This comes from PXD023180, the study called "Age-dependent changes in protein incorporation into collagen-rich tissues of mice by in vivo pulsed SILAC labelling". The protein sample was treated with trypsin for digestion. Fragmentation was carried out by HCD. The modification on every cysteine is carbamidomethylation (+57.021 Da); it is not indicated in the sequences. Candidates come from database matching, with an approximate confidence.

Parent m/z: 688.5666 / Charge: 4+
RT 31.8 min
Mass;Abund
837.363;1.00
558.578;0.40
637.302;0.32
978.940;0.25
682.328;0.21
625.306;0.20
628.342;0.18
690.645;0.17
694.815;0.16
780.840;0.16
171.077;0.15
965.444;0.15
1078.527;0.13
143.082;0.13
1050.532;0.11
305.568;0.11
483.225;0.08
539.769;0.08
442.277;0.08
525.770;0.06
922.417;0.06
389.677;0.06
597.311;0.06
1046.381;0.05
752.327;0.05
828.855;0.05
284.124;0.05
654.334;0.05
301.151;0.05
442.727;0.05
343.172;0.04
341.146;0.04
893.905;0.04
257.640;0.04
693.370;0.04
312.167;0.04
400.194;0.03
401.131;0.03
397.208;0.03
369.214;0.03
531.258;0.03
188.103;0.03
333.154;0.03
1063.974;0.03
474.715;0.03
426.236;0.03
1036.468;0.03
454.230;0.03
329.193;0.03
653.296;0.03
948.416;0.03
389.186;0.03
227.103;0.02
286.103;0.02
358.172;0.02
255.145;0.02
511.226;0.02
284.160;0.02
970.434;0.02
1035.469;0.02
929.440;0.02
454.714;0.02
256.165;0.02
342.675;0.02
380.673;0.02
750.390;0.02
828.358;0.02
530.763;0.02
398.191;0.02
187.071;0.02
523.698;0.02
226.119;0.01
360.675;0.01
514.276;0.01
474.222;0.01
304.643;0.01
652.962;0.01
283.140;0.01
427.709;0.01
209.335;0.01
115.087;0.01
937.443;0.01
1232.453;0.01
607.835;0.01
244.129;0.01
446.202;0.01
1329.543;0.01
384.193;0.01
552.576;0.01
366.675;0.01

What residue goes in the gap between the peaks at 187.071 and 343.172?
gap=156.101; residue=arginine (R); residue mass=156.101

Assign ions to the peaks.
{"y3": 329.19, "y4": 442.28, "y6": 628.34, "y9": 929.44, "y12 2+": 637.30, "y13 2+": 694.82, "y14 2+": 752.33, "y15 2+": 780.84, "y16 2+": 837.36, "y16 3+": 558.58, "y17 2+": 893.91, "y18 2+": 922.42, "y19 2+": 978.94, "y19 3+": 652.96, "y20 2+": 1035.47, "y20 3+": 690.65, "y21 2+": 1063.97, "b2": 187.07, "b3": 343.17, "b4": 400.19, "b6": 625.31, "b7": 682.33, "b8 2+": 398.19, "b9 2+": 454.71, "b10": 965.44, "b10 2+": 483.23, "b11": 1078.53, "b11 2+": 539.77, "y2-NH3": 255.15, "y3-NH3": 312.17, "y16-H2O 2+": 828.36, "y16-NH3 2+": 828.86, "y19-NH3 2+": 970.43, "b6-NH3 2+": 304.64, "b7-NH3 2+": 333.15, "b8-H2O 2+": 389.19, "b8-NH3 2+": 389.68, "b9-NH3 2+": 446.20, "b10-NH3": 948.42, "b10-H2O 2+": 474.22, "b10-NH3 2+": 474.72, "b11-H2O 2+": 530.76, "b11-NH3 2+": 531.26, "a6": 597.31, "a7": 654.33, "a10": 937.44, "a11": 1050.53, "int. GP[Oxidation]-CO": 143.08, "int. GP[Oxidation]": 171.08, "int. PQ": 226.12, "int. P[Oxidation]P[Oxidation]": 227.10, "int. GPQ": 283.14, "int. GP[Oxidation]P[Oxidation]": 284.12, "int. P[Oxidation]GL": 284.16, "int. P[Oxidation]GD": 286.10, "int. GP[Oxidation]P[Oxidation]G": 341.15, "int. P[Oxidation]P[Oxidation]GL": 397.21, "int. P[Oxidation]GDD": 401.13, "int. P[Oxidation]GLP[Oxidation]G": 454.23}

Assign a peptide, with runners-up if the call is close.
GERGPQGP[Oxidation]P[Oxidation]GLP[Oxidation]GDDGMRGEDGEIGPR (confidence 90%)

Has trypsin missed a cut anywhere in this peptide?
Missed after R3 and R18; count 2.